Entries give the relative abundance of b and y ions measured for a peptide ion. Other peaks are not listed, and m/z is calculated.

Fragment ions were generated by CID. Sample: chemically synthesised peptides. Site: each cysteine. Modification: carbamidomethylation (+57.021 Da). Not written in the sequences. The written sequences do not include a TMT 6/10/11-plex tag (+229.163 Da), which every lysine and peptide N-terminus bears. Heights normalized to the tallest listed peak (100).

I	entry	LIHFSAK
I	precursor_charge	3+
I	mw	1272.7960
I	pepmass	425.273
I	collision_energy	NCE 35
  297.20 <71> = b3(2+)
  341.21 <17> = y4(2+)
  343.25 <4> = b1
  370.74 <34> = b4(2+)
  376.28 <23> = y1
  409.74 <4> = y5(2+)
  414.25 <44> = b5(2+)
  447.31 <56> = y2
  449.77 <5> = b6(2+)
  456.34 <43> = b2
  534.34 <100> = y3
  593.40 <76> = b3
  681.41 <22> = y4

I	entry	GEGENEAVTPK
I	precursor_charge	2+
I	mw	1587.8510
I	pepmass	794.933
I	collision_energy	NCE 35
  287.19 <3> = b1
  376.28 <30> = y1
  416.23 <13> = b2
  473.26 <100> = b3
  574.38 <37> = y3
  602.30 <19> = b4
  673.44 <13> = y4
  716.34 <19> = b5
  744.48 <24> = y5
  845.38 <35> = b6
  873.52 <4> = y6
  916.42 <41> = b7
  987.57 <20> = y7
  1015.49 <59> = b8
  1116.61 <58> = y8
  1173.63 <11> = y9
  1213.59 <1> = b10
  1302.67 <1> = y10

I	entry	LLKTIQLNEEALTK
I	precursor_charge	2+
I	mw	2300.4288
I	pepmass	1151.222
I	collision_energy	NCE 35
  343.25 <8> = b1
  376.28 <45> = y1
  456.34 <16> = b2
  477.32 <63> = y2
  590.41 <38> = y3
  634.94 <6> = b7(2+)
  637.86 <2> = y9(2+)
  661.44 <70> = y4
  691.96 <15> = b8(2+)
  756.48 <25> = b9(2+)
  790.49 <49> = y5
  813.60 <86> = b3
  821.00 <43> = b10(2+)
  856.52 <54> = b11(2+)
  913.06 <40> = b12(2+)
  914.64 <64> = b4
  919.53 <33> = y6
  923.56 <37> = y12(2+)
  963.59 <22> = b13(2+)
  980.10 <98> = y13(2+)
  1027.73 <75> = b5
  1033.57 <83> = y7
  1155.79 <55> = b6
  1268.87 <63> = b7
  1274.72 <74> = y9
  1382.91 <41> = b8
  1387.80 <58> = y10
  1488.85 <100> = y11
  1511.96 <58> = b9
  1641.00 <89> = b10
  1712.04 <70> = b11
  1825.12 <85> = b12
  1846.10 <31> = y12
  1926.17 <42> = b13
  1959.19 <20> = y13

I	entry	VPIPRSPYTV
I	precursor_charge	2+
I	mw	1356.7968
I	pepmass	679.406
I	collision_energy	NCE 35
  329.24 <40> = b1
  396.77 <3> = b5(2+)
  426.29 <3> = b2
  440.28 <3> = b6(2+)
  539.38 <8> = b3
  566.28 <1> = y5
  570.34 <2> = b8(2+)
  620.87 <11> = b9(2+)
  792.53 <1> = b5
  819.44 <6> = y7
  932.52 <1> = y8
  1029.57 <100> = y9

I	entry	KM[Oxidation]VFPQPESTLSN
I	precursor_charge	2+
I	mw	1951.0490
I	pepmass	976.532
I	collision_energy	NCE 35
  521.26 <2> = y5
  587.43 <18> = b1
  603.36 <36> = b6(2+)
  716.41 <52> = b8(2+)
  734.46 <10> = b2
  747.35 <57> = y7
  759.92 <31> = b9(2+)
  810.45 <66> = b10(2+)
  833.53 <33> = b3
  866.99 <98> = b11(2+)
  910.51 <92> = b12(2+)
  980.60 <31> = b4
  1077.65 <2> = b5
  1119.53 <16> = y10
  1205.71 <100> = b6
  1365.64 <3> = y12
  1431.81 <8> = b8
  1518.84 <3> = b9
  1619.89 <2> = b10

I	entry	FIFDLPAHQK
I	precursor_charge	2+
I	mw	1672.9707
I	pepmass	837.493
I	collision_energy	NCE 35
  376.28 <9> = y1
  377.24 <13> = b1
  461.79 <4> = y6(2+)
  490.32 <12> = b2
  504.33 <12> = y2
  637.39 <9> = b3
  641.39 <13> = y3
  649.38 <2> = y9(2+)
  649.86 <3> = b9(2+)
  712.43 <3> = y4
  752.42 <100> = b4
  809.48 <55> = y5
  865.50 <30> = b5
  922.57 <64> = y6
  962.55 <2> = b6
  1033.59 <7> = b7
  1037.59 <9> = y7
  1170.65 <8> = b8
  1184.66 <19> = y8
  1297.75 <11> = y9
  1298.71 <10> = b9

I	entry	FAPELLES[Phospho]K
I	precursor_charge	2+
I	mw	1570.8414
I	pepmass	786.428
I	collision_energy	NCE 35
  376.28 <75> = y1
  377.24 <64> = b1
  393.20 <3> = y4(2+)
  448.28 <100> = b2
  449.75 <14> = y5(2+)
  514.27 <3> = y6(2+)
  543.27 <20> = y2
  545.33 <9> = b3
  562.79 <10> = y7(2+)
  598.31 <29> = y8(2+)
  672.32 <10> = y3
  674.37 <52> = b4
  898.48 <18> = y5
  900.54 <35> = b6
  1027.53 <38> = y6
  1029.58 <37> = b7
  1124.58 <50> = y7
  1195.62 <26> = y8
  1196.58 <16> = b8

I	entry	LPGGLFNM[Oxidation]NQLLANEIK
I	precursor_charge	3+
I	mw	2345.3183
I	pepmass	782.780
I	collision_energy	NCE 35
  343.25 <49> = b1
  376.28 <100> = y1
  402.24 <3> = y5(2+)
  458.79 <6> = y6(2+)
  489.36 <86> = y2
  515.33 <6> = y7(2+)
  579.36 <6> = y8(2+)
  618.40 <31> = y3
  636.38 <9> = y9(2+)
  667.43 <14> = b5
  709.90 <9> = y10(2+)
  732.45 <66> = y4
  766.92 <23> = y11(2+)
  803.48 <69> = y5
  814.50 <26> = b6
  840.45 <3> = y12(2+)
  916.57 <34> = y6
  1002.54 <11> = y16(2+)
  1029.65 <9> = y7
  1075.58 <6> = b8
  1189.62 <6> = b9
  1317.68 <6> = b10
  1430.77 <9> = b11
  1543.85 <6> = b12
  1614.89 <6> = b13

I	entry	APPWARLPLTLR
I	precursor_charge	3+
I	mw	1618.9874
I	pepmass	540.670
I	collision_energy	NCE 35
  175.12 <19> = y1
  288.20 <3> = y2
  300.20 <9> = y5(2+)
  301.21 <42> = b1
  356.74 <2> = y6(2+)
  389.25 <7> = y3
  398.26 <13> = b2
  434.79 <3> = y7(2+)
  454.77 <62> = b6(2+)
  470.31 <7> = y8(2+)
  495.31 <4> = b3
  502.33 <14> = y4
  511.31 <17> = b7(2+)
  559.84 <6> = b8(2+)
  563.35 <1> = y9(2+)
  599.39 <81> = y5
  611.87 <5> = y10(2+)
  616.38 <41> = b9(2+)
  660.40 <100> = y11(2+)
  666.90 <100> = b10(2+)
  681.39 <24> = b4
  712.47 <38> = y6
  723.45 <81> = b11(2+)
  752.43 <9> = b5
  1118.67 <2> = b8
  1332.80 <2> = b10

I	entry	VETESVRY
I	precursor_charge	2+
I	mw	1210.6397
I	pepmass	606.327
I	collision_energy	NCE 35
  182.08 <1> = y1
  329.24 <18> = b1
  338.18 <2> = y2
  437.25 <5> = y3
  458.28 <34> = b2
  515.79 <100> = b7(2+)
  559.33 <11> = b3
  653.33 <5> = y5
  688.37 <67> = b4
  754.37 <35> = y6
  775.40 <36> = b5
  874.47 <25> = b6
  883.42 <35> = y7